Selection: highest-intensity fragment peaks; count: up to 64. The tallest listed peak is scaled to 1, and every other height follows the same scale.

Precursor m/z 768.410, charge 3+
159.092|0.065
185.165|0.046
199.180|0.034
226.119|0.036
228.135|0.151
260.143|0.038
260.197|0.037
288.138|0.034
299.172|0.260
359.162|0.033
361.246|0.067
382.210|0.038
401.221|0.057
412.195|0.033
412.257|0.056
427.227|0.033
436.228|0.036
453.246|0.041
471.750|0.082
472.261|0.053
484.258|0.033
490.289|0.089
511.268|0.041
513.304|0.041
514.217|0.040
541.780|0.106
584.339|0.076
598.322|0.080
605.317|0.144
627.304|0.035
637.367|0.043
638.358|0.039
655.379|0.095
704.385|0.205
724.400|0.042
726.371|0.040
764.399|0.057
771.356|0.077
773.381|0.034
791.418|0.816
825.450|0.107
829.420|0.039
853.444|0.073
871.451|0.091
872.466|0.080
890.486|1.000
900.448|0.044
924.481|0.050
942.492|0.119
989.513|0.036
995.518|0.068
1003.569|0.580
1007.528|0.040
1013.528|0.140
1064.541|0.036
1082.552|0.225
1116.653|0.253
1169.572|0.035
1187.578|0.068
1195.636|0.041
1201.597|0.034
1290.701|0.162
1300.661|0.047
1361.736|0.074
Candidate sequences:
1) INALTAASEAAC[Propionamide]LIVSVDETIK	90%
Modified residues: propionamide on C12; Share of listed intensity explained: 75%; Cleavages seen: 18 of 21; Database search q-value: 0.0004; Organism: Homo sapiens; Measured neutral mass: 2302.208 Da; Residues the ladder does not order: I1-N2, S8-E9, I21-K22
Assignments: 260.197 is y2 | 361.246 is y3 | 490.289 is y4 | 605.317 is y5 | 704.385 is y6 | 791.418 is y7 | 890.486 is y8 | 1003.569 is y9 | 1116.653 is y10 | 1290.701 is y11 | 1361.736 is y12 | 228.135 is b2 | 299.172 is b3 | 412.257 is b4 | 513.304 is b5 | 584.339 is b6 | 655.379 is b7 | 871.451 is b9 | 942.492 is b10 | 1013.528 is b11 | 1187.578 is b12 | 1300.661 is b13 | 637.367 is b7-H2O | 638.358 is b7-NH3 | 724.400 is b8-H2O | 853.444 is b9-H2O | 924.481 is b10-H2O | 995.518 is b11-H2O | 1169.572 is b12-H2O | 260.143 is C[Propionamide]L-CO internal | 288.138 is C[Propionamide]L internal | 401.221 is C[Propionamide]LI internal | 472.261 is AC[Propionamide]LI internal

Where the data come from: The analysed material came from Homo sapiens. Recorded for this sample: strain: HEK-293T; material: cells; genotype: Flag empty vector; treatment: anti-Flag immunoprecipitation; time: 48 h after transfection; extract: Flag M2-agarose pull-down, SDS-PAGE. The protease here was trypsin. Instrument and fragmentation method: Orbitrap Fusion Lumos, HCD.